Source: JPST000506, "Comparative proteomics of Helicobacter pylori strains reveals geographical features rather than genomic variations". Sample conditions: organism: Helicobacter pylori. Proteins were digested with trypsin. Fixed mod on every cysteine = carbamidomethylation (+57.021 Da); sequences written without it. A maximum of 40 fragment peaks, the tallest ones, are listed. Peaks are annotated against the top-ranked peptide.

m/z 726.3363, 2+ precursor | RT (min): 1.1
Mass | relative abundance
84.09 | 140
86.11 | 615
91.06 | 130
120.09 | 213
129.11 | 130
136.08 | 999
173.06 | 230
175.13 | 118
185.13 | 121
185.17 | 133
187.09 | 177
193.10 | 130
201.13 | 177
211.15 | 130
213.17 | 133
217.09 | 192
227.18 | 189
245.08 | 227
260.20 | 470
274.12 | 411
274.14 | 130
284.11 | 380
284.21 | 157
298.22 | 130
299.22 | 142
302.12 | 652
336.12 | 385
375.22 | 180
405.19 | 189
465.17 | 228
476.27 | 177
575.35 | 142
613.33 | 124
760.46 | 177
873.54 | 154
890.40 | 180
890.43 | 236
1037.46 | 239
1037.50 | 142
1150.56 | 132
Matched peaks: 274.12 a2+, 890.43 y6+, 1037.50 y7+, 1150.56 y8+
ID: DWLFYFNYQR
Posterior probability: 90%
Other contenders: -
Chemical formula: C72H90N16O17
Monoisotopic mass: 1450.6670 Da
Mass error: -6.2 ppm
Intensity explained: 10%
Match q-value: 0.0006